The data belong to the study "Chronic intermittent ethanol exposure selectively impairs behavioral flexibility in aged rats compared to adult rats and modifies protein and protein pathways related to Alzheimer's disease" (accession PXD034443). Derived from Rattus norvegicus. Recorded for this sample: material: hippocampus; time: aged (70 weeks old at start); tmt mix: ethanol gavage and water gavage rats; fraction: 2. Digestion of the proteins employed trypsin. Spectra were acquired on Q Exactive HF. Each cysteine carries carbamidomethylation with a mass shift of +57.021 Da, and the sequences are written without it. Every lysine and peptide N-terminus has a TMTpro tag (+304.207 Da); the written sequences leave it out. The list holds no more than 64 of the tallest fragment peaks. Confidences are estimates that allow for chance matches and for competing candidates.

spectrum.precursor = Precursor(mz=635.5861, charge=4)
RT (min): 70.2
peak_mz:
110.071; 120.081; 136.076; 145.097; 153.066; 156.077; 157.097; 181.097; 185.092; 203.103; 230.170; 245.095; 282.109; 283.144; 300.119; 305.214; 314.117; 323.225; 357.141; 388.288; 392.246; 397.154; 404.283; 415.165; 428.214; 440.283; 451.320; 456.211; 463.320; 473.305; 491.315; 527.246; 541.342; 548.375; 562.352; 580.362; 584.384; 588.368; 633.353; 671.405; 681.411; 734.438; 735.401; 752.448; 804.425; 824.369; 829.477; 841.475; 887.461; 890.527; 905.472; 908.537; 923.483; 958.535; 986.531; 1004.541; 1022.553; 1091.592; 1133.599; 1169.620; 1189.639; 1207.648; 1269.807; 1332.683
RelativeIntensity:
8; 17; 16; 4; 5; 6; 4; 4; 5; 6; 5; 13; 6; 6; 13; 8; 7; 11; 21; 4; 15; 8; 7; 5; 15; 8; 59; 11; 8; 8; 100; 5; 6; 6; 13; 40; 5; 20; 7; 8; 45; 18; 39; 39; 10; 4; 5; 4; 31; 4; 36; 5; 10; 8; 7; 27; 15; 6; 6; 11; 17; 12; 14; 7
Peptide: SVPM(+15.99)STVFYPSDGVATEK
Chance of being right: 99%
Could also be: nothing close
Theoretical neutral mass: 2538.3173 Da
Precursor error: -0.8 ppm
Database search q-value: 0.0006
Fragment annotation:
b2: 491.315
y1: 451.320
y3: 681.411
y2: 580.362
y4: 752.448
b4: 735.401
b6-18: 905.472
b7-18: 1004.541
int(PSDG): 357.141
b3: 588.368
y4-18: 734.438
y9-18: 1189.639
imm. F: 120.081
imm. Y: 136.076
b1: 392.246
b7: 1022.553
int(PSD): 300.119
int(PM(+15.99)): 245.095
y2-18: 562.352
y9: 1207.648
int(PSDGV): 456.211
b8: 1169.620
b6: 923.483
b5-18: 804.425
intact tag: 305.214
b4-64: 671.405
b2-18: 473.305
a2: 463.320
b9: 1332.683
int(PSD-18): 282.109
int(PS): 185.092
y6: 908.537
int(PSDGVA): 527.246
int(GV): 157.097
y6-18: 890.527